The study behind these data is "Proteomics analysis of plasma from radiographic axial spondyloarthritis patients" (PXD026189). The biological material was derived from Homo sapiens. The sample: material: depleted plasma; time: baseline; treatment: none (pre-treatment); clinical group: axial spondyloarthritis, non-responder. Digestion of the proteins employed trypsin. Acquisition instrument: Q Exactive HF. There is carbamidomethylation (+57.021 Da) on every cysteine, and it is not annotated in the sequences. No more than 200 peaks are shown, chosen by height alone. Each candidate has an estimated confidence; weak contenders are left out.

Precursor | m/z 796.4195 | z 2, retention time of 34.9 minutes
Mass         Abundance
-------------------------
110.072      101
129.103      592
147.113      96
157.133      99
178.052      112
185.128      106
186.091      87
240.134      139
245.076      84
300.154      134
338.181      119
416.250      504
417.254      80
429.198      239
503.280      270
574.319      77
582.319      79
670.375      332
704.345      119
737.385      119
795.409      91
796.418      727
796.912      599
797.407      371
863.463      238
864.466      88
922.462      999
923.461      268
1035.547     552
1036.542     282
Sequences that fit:
* AIN[Deamidated]EKLGQYASPTAK: 98%
Mods: deamidation on N3
Theoretical neutral mass: 1590.8253 Da
Mass error: -0.6 ppm
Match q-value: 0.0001
Precursor neutral mass: 1590.824 Da
Stretches of unproven order: A1-I2, G7-Q8, P12-A14
Fragment annotation:
y1	147.113
y4	416.250
y5	503.280
y6	574.319
y7	737.385
y9	922.462
y10	1035.547
y11++	582.319
b2	185.128
b3	300.154
b4	429.198
b6	670.375
y1-H2O	129.103
a2	157.133
parent++	796.418
int(N[Deamidated]E)	245.076
y4 isotope	417.254
y9 isotope	923.461
y10 isotope	1036.542